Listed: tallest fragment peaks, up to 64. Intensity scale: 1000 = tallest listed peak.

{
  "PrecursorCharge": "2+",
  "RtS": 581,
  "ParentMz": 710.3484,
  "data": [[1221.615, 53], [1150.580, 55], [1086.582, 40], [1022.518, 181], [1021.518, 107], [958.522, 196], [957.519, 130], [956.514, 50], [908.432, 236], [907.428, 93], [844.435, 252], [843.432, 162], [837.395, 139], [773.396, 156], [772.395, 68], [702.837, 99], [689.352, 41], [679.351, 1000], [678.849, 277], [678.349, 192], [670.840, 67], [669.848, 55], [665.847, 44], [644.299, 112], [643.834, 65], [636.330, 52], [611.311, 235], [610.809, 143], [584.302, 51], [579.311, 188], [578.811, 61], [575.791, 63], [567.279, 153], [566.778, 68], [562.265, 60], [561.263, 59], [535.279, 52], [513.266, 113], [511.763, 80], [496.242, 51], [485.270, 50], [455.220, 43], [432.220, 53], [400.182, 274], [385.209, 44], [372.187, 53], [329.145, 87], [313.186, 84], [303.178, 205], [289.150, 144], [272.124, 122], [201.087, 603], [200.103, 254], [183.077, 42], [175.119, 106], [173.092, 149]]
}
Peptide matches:
#1 AEAQIAKM[Oxidation]EEQR (0.99)
Calculated monoisotopic mass: 1418.6824 Da | Precursor mass error: -0.1 ppm | Bonds covered: 9 of 11 | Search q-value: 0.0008 | Order not fixed by the main ion series: A1-E2, K7-M8
Assignments: b2 (201.087) | precursor-CH4SO++ isotope (678.849) | b4 (400.182) | y2 (303.178) | precursor-CH4SO++ (678.349) | y7-CH4SO (843.432) | b6-NH3 (567.279) | a2 (173.092) | b3 (272.124) | b5 (513.266) | y5-CH4SO (644.299) | y1 (175.119) | y7 (907.428) | internal EAQ (329.145) | internal AQI (313.186) | y6-CH4SO (772.395) | y4 (561.263) | y3 (432.220) | a4 (372.187) | b6 (584.302) | b5-NH3 (496.242) | a5 (485.270) | y8-CH4SO (956.514) | b2-H2O (183.077)

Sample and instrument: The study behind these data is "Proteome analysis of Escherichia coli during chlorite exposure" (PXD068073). This sample is of Escherichia coli origin. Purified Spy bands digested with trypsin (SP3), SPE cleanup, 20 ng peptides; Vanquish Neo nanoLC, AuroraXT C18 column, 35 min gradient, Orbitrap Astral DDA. Protein digestion was performed with trypsin. The instrument used was Orbitrap Astral.